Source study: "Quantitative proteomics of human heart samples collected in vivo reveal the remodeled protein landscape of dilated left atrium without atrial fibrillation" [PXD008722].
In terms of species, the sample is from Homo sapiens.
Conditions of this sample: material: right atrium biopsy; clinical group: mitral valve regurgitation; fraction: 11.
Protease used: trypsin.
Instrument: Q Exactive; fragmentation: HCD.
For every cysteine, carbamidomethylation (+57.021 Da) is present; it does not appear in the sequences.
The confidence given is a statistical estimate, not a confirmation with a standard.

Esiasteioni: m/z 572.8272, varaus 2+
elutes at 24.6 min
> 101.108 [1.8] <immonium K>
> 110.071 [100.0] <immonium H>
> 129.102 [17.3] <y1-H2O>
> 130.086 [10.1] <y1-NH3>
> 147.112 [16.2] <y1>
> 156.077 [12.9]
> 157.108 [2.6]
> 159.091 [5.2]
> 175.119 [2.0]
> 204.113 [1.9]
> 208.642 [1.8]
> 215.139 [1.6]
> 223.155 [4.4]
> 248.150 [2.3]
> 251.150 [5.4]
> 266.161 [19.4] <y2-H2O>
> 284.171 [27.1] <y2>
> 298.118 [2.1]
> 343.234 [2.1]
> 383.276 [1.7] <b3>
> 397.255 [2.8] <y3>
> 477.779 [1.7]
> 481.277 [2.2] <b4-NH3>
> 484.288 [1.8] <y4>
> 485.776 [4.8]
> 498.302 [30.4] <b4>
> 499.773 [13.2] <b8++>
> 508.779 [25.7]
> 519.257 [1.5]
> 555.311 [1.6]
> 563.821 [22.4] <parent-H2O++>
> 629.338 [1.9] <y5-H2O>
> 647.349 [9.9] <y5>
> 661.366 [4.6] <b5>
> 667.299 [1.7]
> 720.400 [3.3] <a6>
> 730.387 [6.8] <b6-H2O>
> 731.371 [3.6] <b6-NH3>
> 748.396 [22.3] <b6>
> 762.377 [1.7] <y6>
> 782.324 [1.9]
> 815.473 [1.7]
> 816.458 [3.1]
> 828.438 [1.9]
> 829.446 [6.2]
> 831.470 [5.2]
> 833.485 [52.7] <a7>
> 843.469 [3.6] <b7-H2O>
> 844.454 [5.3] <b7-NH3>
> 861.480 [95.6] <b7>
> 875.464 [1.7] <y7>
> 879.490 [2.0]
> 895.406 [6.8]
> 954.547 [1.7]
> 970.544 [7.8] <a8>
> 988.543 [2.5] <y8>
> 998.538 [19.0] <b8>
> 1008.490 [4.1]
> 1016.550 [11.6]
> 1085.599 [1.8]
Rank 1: RLLDYSLHK
Probability: 0.99
Other possibilities: none
PTMs: none | Precursor error: -0.2 ppm | Protein: Protein canopy homolog 3 (CNPY3, Q9BT09) | Taxon: Homo sapiens | Precursor neutral mass: 1143.640 Da | Residues whose order the peaks leave open: none
Probable second peptide in the scan: HLIDNCAFR/2 at m/z 573.28, with y1 175.119, b2 251.150, y5 667.299, y6 782.324, y7 895.406, y8 1008.490